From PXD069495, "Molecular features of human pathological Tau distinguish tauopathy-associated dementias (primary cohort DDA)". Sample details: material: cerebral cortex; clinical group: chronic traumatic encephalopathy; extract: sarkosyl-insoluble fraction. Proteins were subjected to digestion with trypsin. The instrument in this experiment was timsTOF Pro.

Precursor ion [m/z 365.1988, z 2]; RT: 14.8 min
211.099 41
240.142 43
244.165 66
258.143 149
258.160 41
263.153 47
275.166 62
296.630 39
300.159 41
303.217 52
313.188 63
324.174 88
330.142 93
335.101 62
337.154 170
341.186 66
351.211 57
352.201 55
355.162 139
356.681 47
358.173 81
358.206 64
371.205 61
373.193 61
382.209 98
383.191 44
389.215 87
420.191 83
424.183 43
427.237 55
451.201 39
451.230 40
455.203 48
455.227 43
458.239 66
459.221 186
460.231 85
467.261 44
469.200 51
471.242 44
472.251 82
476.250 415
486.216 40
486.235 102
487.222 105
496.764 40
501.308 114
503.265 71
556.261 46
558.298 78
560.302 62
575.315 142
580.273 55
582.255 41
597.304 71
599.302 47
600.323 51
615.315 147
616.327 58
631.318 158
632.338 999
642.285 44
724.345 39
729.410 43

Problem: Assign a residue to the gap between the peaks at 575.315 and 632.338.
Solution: Subtraction gives 57.023, which matches the residue mass of glycine (G) (57.021).

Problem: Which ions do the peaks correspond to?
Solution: y3 +NQK 389.215; y4 +S 476.250; y5 +V 575.315; y6 +G 632.338; b4 341.186; b5 +N 455.227; y2-NH3 258.143; y3-H2O 371.205; y4-H2O 458.239; y4-NH3 459.221; y6-NH3 615.315; a4 313.188; prec-NH3^2+ 356.681; internal SNQ 330.142; internal GVSN 358.173

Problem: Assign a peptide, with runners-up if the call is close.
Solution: {"PGVSNQK": "98%"}

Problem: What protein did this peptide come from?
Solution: Heat shock 70 kDa protein 12A (HSPA12A, O43301), residues 92 to 98.

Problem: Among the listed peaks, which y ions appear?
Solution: y3, y4, y5 and y6.

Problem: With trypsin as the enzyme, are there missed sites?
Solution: None present.